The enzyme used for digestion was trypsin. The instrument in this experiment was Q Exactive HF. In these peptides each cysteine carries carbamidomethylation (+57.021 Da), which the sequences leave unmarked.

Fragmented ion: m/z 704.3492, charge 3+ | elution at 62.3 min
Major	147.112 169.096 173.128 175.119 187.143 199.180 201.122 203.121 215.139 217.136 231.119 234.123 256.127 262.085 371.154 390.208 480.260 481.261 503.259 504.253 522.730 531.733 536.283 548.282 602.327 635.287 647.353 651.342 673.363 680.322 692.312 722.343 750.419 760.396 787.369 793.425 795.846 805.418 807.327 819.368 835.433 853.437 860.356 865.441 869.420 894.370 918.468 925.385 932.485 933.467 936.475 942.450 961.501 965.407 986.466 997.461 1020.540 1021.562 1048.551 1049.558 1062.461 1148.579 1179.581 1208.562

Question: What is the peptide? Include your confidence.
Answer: TLADLHVDALPASDGMNGASR - high, 90%

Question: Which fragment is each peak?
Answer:
169.096: internal-PA
175.119: y1
187.143: a2
215.139: b2
256.127: internal-PAS
371.154: internal-PASD
390.208: y4
504.253: y5
522.730: y11-H2O++
531.733: y11++
635.287: y6
651.342: b6
692.312: y7
750.419: b7
865.441: b8
894.370: y9
918.468: b9-H2O
936.475: b9
965.407: y10
1021.562: a10
1049.558: b10
1062.461: y11

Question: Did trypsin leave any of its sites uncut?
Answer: Count: 0.

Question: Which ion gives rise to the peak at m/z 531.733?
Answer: m/z 531.733 is y11++: the last 11 residues (PASDGMNGASR), charge 2+.

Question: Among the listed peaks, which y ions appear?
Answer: y1, y4, y5, y6, y7, y9, y10 and y11.